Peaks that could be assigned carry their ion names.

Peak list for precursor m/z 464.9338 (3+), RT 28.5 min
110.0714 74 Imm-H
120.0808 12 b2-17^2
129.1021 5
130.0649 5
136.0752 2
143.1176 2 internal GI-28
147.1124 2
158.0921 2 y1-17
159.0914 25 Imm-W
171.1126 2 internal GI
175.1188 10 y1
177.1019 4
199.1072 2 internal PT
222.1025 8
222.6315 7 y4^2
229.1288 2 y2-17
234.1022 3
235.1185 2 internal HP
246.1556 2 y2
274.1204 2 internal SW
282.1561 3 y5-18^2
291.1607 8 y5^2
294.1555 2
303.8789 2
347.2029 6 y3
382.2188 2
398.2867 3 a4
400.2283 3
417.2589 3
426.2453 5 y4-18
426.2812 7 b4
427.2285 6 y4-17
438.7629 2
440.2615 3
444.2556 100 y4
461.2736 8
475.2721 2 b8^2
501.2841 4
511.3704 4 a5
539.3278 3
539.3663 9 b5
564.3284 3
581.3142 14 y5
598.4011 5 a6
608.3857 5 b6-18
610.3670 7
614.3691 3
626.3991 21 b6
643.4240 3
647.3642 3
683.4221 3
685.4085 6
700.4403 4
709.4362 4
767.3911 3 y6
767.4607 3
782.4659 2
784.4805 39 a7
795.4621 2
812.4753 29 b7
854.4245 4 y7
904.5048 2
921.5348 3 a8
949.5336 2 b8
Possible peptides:
- RVGILSWHPTAR | very strong, 99%
Theoretical neutral mass: 1391.7786 Da; Error: +0.7 ppm; Explained intensity: 80%; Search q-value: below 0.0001; Protein's organism: Homo sapiens; Residues the ladder does not order: R1-I4
Likely co-fragmented peptide: KVLC(+57.02)LAVAVGHVK [z=3] - y1 147.1124, y4 440.2615, b4 501.2841, y5 539.3278, y6 610.3670, b5 614.3691, b6 685.4085, y7 709.4362

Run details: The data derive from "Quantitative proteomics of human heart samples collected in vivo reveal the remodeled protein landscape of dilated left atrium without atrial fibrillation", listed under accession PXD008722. Sample origin: Homo sapiens. Experimental condition: material: right atrium biopsy; clinical group: mitral valve regurgitation; fraction: 6. The proteins had been digested by trypsin. Tandem mass spectra were obtained on Q Exactive by means of HCD fragmentation.